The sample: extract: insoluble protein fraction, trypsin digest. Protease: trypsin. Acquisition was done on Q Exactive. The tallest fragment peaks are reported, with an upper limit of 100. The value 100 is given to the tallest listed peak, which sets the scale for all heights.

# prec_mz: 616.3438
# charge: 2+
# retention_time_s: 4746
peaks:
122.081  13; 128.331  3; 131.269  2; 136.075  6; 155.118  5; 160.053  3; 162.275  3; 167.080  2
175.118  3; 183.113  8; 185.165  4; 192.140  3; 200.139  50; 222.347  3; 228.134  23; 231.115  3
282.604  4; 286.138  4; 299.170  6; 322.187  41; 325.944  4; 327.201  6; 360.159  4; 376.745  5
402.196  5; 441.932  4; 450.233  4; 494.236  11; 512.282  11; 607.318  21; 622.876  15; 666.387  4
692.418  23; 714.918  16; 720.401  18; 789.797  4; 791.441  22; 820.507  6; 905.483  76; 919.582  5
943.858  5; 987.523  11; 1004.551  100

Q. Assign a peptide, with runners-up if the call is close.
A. NIVNAILGDFR
Estimated confidence: 0.99
Other possibilities: n/a

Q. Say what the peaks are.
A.
mz,ion
175.118,y1
322.187,y2
494.236,y4
607.318,y5
720.401,y6
791.441,y7
905.483,y8
1004.551,y9
228.134,b2
327.201,b3
512.282,b5
987.523,y9-NH3
200.139,a2
286.138,LGD internal
299.170,NAI internal

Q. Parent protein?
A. Putative antiporter subunit mnhA2 (mnhA2, Q0Q2K0), residues 756 to 766; the same sequence is also encoded elsewhere (other genes: 13).

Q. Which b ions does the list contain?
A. b2, b3 and b5.

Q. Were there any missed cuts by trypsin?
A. No missed cleavages.

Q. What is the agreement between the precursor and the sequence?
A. The m/z should be 616.3433 in theory, so the error is +0.8 ppm.